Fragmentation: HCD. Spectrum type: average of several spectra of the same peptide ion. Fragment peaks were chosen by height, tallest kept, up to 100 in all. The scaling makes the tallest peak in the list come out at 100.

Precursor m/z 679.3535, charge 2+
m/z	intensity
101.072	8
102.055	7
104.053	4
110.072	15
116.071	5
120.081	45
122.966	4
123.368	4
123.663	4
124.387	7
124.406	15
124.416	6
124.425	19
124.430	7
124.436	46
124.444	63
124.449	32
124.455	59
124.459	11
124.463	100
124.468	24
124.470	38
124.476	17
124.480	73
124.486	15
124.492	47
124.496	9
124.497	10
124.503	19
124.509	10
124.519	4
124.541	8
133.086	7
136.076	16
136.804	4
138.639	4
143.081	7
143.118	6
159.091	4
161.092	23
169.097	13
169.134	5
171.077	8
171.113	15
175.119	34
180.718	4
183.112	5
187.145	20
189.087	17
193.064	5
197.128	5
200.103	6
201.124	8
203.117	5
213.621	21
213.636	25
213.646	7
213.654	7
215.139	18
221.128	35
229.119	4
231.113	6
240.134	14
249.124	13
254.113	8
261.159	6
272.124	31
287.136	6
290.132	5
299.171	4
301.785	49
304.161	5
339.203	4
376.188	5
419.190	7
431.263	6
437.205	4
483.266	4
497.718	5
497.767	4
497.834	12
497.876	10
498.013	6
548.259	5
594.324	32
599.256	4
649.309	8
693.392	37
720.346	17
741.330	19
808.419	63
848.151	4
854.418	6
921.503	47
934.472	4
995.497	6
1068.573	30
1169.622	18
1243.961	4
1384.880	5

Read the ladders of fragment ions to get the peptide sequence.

Precursor at m/z 679.3535 and 2+, hence neutral mass 1356.692 Da.

y series from the C-terminal end, starting value H2O + H+ (19.018):
y1 175.119: +156.101 = R
y2 304.161: +129.042 = E
y3 431.263: +127.102 = L/I(+14.02)
y4 594.324: +163.061 = Y
y5 693.392: +99.068 = V
y6 808.419: +115.027 = D
y7 921.503: +113.084 = L/I
y8 1068.573: +147.070 = F
y9 1169.622: +101.049 = T
The last y ion falls 188.08 short of MH+, which corresponds to possibly G + M, or S + T (order not shown)

b ladder as read from the N-terminus, with a proton (1.007) as the base:
b2 189.087: +188.080 = possibly G + M, or S + T (order not shown)
b3 290.132: +101.045 = T
b4 437.205: +147.073 = F

So far the sequence reads <gap 188.080>TFLDVYL(+14.02)ER, with masses in place of the unread parts. L stands for leucine or isoleucine, which have the same mass.

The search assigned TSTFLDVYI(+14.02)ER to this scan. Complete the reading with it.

Gap 188.080 -> TS (188.080)
The peptide's calculated mass is 1356.693 Da.

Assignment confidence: 99%
Fragment assignments: {"102.055": "imm(E)", "120.081": "imm(F)", "136.076": "imm(Y)", "161.092": "a2", "171.077": "b2-H2O", "175.119": "y1", "189.087": "b2", "272.124": "b3-H2O", "287.136": "y2-NH3", "290.132": "b3", "304.161": "y2", "376.188": "internal FLD", "419.190": "b4-H2O", "431.263": "y3", "437.205": "b4", "594.324": "y4", "693.392": "y5", "808.419": "y6", "921.503": "y7", "1068.573": "y8", "1169.622": "y9"}